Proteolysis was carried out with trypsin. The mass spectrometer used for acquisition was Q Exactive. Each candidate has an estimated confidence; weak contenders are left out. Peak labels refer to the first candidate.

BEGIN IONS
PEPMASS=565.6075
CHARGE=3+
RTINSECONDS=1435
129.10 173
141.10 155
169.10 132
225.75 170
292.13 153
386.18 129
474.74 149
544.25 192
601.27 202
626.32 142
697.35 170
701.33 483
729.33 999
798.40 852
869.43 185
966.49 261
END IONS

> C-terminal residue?
Lysine, written K.

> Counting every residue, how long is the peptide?
Residue count: 17.

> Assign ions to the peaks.
626.32  y6
697.35  y7 +A
798.40  y8 +T
869.43  y9 +A
966.49  y10 +P
386.18  b3 +RND
544.25  b5 +AS
601.27  b6 +G
729.33  b7 +Q
129.10  y1-H2O
474.74  y10-H2O^2+
292.13  b6-H2O^2+
701.33  a7
141.10  internal PA-CO
169.10  internal PA

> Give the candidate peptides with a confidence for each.
RNDASGQPATATTGGYK (99%)

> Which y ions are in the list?
y6, y7, y8, y9 and y10.